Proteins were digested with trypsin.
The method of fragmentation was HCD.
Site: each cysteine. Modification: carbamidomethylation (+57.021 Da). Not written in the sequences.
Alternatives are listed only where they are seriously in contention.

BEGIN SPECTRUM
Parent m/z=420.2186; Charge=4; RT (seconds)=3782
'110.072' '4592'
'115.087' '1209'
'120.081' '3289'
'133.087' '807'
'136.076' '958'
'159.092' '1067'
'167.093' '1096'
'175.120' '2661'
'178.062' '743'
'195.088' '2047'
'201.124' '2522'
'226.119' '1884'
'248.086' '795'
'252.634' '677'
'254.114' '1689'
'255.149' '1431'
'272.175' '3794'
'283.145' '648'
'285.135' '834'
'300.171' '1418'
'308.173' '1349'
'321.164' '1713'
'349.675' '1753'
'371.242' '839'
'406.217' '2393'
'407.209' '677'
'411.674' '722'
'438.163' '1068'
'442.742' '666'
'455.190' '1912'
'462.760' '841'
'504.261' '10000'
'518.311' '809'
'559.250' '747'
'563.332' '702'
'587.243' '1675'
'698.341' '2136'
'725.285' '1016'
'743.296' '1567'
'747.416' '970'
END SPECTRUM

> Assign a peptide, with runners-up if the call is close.
1) WLPQNDLLGHPMTR (confident)

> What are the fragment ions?
Imm-H at 110.072; Imm-W at 159.092; internal GH-CO at 167.093; y1+ at 175.120; internal GH at 195.088; internal PQ at 226.119; y4++ at 252.634; a2+ at 272.175; b2+ at 300.171; internal LGH at 308.173; y5++ at 321.164; y6++ at 349.675; y7++ at 406.217; y3+ at 407.209; internal PQND at 455.190; y8++ at 462.760; y4+ at 504.261; y6+ at 698.341